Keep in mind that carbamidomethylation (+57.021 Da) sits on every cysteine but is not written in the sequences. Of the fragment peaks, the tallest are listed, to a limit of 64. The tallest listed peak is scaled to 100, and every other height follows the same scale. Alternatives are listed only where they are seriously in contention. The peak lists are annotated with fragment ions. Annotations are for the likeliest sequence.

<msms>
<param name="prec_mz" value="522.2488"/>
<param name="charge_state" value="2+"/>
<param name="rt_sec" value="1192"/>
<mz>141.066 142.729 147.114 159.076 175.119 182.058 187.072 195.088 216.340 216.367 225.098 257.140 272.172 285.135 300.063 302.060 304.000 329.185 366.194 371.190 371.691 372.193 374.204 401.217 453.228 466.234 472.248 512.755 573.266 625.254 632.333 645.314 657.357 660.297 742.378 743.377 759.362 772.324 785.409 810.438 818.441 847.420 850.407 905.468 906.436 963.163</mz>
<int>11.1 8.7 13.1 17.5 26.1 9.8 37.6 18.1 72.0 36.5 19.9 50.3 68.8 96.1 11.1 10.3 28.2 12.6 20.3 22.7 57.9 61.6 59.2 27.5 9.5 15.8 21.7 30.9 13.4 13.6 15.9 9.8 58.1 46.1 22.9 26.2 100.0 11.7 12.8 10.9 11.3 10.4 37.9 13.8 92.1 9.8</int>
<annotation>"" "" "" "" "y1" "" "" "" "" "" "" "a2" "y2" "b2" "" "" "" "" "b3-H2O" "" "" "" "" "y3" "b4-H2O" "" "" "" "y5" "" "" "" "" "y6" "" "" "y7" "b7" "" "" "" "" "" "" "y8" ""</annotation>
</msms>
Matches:
1. HFVSGDEPR (secure, 99%)
Modified residues: none
Chemical formula: C45H66N14O15
Monoisotopic mass: 1042.4832 Da
Bond coverage: 7 of 8
Taxon: Bos taurus

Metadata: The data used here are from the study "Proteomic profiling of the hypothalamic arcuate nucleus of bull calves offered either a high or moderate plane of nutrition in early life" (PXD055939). The sample derives from Bos taurus. Sample details: material: hypothalamic arcuate nucleus. Peptides were produced with trypsin as the protease. How were the spectra acquired? On Q Exactive HF, using HCD.